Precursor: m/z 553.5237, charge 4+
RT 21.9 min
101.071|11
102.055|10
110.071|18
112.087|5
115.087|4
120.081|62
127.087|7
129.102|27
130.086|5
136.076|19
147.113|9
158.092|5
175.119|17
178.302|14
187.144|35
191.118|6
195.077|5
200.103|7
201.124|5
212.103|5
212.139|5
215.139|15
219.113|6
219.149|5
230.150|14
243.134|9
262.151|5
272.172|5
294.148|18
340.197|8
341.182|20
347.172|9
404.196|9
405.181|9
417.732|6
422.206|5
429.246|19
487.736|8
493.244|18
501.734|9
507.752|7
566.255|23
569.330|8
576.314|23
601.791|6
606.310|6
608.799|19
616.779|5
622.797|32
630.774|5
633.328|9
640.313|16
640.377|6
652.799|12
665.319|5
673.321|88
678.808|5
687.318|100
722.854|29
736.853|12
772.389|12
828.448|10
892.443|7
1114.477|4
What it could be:
  LEERESNRTEEVVFAQM(ox)K (confident)
Formula: C92H151N27O34S
Precursor mass error: +0.9 ppm
Share of listed intensity explained: 48%
Cleavages seen: 10 of 17
Precursor neutral mass: 2210.066 Da
Order not shown by the fragments: L1-E2, E3-R8, T9-E10
Peaks accounted for: 147.113 (y(1)), 294.148 (y(2)), 422.206 (y(3)), 493.244 (y(4)), 640.313 (y(5)), 243.134 (b(2)), 507.752 (b(8)++), 622.797 (b(10)++), 687.318 (b(11)++), 736.853 (b(12)++), 129.102 (y(1)-H2O), 130.086 (y(1)-NH3), 230.150 (y(2)-CH4SO), 404.196 (y(3)-H2O), 405.181 (y(3)-NH3), 429.246 (y(4)-CH4SO), 576.314 (y(5)-CH4SO), 678.808 (b(11)-NH3++), 215.139 (a(2)), 347.172 (int. FAQ), 101.071 (immonium Q), 102.055 (immonium E), 112.087 (immonium R-NH3), 120.081 (immonium F)

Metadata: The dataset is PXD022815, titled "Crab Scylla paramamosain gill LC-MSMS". Derived from Scylla paramamosain. Proteins were subjected to digestion with trypsin. The instrument in this experiment was Orbitrap Fusion Lumos; ions were fragmented by HCD.